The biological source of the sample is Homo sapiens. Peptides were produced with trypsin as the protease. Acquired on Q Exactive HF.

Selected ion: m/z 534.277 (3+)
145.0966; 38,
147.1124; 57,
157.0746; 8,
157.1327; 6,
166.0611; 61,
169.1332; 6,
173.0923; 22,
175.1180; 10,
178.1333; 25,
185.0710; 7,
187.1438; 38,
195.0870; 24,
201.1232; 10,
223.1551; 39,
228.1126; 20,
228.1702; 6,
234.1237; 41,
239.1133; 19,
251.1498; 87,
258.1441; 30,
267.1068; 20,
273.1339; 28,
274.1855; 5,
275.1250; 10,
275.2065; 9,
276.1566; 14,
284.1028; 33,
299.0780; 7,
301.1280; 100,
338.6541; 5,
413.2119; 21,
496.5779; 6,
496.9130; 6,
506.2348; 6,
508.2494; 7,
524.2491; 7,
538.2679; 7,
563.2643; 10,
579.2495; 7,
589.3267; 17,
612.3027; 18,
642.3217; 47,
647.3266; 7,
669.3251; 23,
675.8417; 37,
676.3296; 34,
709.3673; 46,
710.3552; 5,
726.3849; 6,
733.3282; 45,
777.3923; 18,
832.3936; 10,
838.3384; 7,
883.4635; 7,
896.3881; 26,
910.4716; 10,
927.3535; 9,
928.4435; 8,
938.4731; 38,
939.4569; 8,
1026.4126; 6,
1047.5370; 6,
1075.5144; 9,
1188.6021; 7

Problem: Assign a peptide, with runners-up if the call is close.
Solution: LHGAIERDPAQHEK (confidence 99%)

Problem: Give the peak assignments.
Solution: 147.1124: y1 | 276.1566: y2 | 413.2119: y3 | 612.3027: y5 | 709.3673: y6 | 647.3266: y11^2 | 675.8417: y12^2 | 496.5779: y13^3 | 251.1498: b2 | 1188.6021: b11 | 258.1441: y2-18 | 524.2491: y4-17 | 223.1551: a2 | 496.9130: y13^3+i